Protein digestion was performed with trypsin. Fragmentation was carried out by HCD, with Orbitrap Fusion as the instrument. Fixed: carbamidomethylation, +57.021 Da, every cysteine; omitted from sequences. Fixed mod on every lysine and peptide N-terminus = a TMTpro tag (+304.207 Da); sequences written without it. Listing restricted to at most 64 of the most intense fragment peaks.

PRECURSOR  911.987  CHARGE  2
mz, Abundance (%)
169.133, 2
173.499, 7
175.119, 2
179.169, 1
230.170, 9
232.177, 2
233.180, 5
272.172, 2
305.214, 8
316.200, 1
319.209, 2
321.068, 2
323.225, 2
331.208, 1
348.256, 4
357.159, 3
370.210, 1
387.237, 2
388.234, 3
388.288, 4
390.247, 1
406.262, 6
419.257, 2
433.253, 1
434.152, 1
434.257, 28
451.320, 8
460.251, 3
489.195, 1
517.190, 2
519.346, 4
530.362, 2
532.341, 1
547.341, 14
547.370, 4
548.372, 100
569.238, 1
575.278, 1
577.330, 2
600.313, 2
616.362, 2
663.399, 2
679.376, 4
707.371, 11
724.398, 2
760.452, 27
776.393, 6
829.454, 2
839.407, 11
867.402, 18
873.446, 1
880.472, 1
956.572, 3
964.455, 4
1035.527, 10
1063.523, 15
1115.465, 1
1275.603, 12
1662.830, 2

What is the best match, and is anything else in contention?
EICCPVPDPK [0.99]

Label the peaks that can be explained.
- 451.320: y1
- 548.372: y2
- 663.399: y3
- 760.452: y4
- 956.572: y6
- 434.257: b1
- 547.341: b2
- 707.371: b3
- 867.402: b4
- 964.455: b5
- 1063.523: b6
- 1275.603: b8
- 530.362: y2-H2O
- 406.262: a1
- 519.346: a2
- 679.376: a3
- 839.407: a4
- 1035.527: a6
- 321.068: internal-CC
- 357.159: internal-CPV
- 434.152: internal-ICC
- 517.190: internal-CCPV
- 305.214: tag ion

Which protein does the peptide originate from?
C4b-binding protein alpha chain (C4bpa, Q63514), residues 326 to 335.

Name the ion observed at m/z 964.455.
At m/z 964.455 the ion is b5, which denotes the first 5 residues (EICCP), charge 1+.

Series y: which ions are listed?
y1, y2, y3, y4 and y6.

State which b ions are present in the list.
b1, b2, b3, b4, b5, b6 and b8.